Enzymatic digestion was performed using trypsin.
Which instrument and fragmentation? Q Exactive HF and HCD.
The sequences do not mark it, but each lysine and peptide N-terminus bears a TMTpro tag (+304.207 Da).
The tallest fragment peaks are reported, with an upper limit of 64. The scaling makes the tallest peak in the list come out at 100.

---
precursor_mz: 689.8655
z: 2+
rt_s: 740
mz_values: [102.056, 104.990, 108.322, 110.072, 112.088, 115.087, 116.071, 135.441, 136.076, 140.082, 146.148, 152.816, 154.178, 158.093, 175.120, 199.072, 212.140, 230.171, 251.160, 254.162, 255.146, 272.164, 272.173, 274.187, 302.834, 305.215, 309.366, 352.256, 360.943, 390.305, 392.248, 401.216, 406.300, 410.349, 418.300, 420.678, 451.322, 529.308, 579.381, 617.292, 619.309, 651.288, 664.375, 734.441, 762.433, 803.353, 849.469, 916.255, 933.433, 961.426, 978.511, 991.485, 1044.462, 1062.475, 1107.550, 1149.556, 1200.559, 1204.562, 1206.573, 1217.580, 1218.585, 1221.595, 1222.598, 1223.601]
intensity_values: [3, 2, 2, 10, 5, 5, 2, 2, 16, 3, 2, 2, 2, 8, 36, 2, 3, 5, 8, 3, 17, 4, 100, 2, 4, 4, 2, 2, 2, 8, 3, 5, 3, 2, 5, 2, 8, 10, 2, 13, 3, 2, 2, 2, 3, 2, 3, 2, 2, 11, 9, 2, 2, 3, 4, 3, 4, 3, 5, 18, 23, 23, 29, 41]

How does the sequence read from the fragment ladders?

From precursor m/z 689.8655 and charge 2+, the neutral mass comes to 1377.716 Da.

y ladder from the C-terminus, baseline water + proton = 19.018:
y1 175.120: +156.102 = R
y2 272.173: +97.053 = P
y3 401.216: +129.043 = E
y5 617.292: +216.076 = possibly C + L/I, or D + T, or E + S (order not shown)
y ion 803.353: +186.061 = possibly W, or A + D, or E + G (order not shown)
y ion 961.426: +158.073 = possibly A + S, or G + T (order not shown)
Subtracting the last y ion from MH+: 417.30 = L/I with the terminal +304.21

b series, read from the N-terminus, beginning at a proton (1.007):
b1 418.300: +417.293 = L/I with the terminal +304.21
b ion 762.433: +344.133 = a gap of unknown composition
b ion 849.469: +87.036 = S
b ion 978.511: +129.042 = E
b ion 1107.550: +129.039 = E
From the final b ion to the full peptide (MH+, water subtracted): 253.16 = possibly P + R (order not shown)

Result: L(158.073 Da)(186.061 Da)SEEPR, incomplete where a mass is shown. Each L may be isoleucine.

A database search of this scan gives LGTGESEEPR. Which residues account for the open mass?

GT weighs 158.069, for the gap of 158.073.
GE weighs 186.064, for the gap of 186.061.
Whole peptide: calculated 1377.706 Da, measured 1377.716.

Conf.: 0.99
Assignments:
- imm E, 102.056
- imm R-NH3, 112.088
- y1-NH3, 158.093
- y1, 175.120
- y2-H2O, 254.162
- y2-NH3, 255.146
- y2, 272.173
- intact tag, 305.215
- a1, 390.305
- y3, 401.216
- b1, 418.300
- y5, 617.292
- a5, 734.441
- b5, 762.433
- y7, 803.353
- b6, 849.469
- y9, 961.426
- b7, 978.511
- b8, 1107.550